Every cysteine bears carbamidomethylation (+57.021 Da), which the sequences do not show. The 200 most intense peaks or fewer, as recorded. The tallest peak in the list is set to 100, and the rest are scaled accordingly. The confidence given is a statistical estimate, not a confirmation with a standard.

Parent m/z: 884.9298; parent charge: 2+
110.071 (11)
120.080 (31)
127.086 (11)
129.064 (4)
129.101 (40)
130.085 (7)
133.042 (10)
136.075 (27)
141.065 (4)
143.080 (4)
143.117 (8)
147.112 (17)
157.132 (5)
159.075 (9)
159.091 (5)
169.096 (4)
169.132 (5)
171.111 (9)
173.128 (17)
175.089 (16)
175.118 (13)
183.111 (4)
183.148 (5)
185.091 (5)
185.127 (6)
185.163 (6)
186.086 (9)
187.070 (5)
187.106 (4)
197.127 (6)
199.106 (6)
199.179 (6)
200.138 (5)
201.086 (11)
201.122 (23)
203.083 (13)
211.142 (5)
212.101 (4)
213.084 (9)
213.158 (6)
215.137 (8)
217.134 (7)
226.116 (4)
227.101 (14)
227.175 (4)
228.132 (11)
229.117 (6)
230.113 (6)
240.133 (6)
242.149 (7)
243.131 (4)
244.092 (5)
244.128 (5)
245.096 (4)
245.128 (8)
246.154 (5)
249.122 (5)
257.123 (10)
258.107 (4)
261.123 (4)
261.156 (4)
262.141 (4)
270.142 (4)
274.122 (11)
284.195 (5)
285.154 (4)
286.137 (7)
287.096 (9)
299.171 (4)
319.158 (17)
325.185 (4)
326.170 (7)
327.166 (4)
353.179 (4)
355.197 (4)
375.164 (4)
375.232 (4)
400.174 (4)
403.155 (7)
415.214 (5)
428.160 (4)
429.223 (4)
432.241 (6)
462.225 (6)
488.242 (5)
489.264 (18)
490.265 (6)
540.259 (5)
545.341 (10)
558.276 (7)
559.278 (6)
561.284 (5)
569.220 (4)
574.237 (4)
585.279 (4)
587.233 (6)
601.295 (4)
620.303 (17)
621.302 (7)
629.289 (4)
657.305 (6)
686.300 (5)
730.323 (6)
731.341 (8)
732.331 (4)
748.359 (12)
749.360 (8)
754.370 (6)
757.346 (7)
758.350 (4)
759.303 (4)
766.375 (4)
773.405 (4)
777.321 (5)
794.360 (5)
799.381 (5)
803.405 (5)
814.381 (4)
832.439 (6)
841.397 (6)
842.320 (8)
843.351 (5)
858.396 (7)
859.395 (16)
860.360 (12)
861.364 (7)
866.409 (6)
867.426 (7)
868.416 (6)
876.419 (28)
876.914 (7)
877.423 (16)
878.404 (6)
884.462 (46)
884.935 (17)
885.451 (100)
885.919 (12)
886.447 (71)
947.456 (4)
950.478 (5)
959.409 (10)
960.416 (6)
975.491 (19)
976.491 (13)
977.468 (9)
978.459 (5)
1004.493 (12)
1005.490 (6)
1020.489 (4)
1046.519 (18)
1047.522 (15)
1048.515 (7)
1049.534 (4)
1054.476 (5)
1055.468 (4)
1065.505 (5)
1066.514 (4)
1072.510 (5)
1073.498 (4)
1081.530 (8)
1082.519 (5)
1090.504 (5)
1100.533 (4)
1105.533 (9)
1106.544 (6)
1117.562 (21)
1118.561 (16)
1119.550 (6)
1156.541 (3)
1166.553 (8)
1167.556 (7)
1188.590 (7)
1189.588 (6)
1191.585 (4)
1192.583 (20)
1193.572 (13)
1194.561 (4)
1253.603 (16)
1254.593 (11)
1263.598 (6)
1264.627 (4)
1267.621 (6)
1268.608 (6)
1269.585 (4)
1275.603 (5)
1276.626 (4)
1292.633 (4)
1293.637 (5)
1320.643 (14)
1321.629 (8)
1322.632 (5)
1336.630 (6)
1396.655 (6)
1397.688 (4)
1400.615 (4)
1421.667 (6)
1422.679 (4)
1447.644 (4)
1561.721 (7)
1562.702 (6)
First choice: SIFTGASTGDATDGILSR 90%
Mods: none
Molecular formula: C74H121N21O29
Mass error: -10.7 ppm
Backbone bonds with an ion: 12 of 17
Annotated peaks: 175.118 y1+ | 375.232 y3+ | 545.341 y5+ | 832.439 y8+ | 947.456 y9+ | 1004.493 y10+ | 1105.533 y11+ | 1192.583 y12+ | 1263.598 y13+ | 1320.643 y14+ | 1421.667 y15+ | 201.122 b2+ | 245.128 y2-NH3+ | 183.111 b2-H2O+ | 488.242 b5-H2O+ | 173.128 a2+ | 876.419 prec-NH3++ | 884.935 prec++ | 212.101 internal TGA-H2O | 230.113 internal TGA | 244.092 internal GDA | 284.195 internal GIL | 286.137 internal DGI | 120.080 immonium F | 876.914 prec-NH3++ isotope | 1005.490 y10+ isotope | 1106.544 y11+ isotope | 1422.679 y15+ isotope

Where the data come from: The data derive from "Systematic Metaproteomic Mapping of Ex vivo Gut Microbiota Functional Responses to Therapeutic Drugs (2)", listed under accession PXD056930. Experimental condition: organism: human gut metagenome; material: feces (ex vivo cultured gut microbiota). Digestion enzyme: trypsin. Instrument and fragmentation method: Orbitrap Exploris 480, HCD.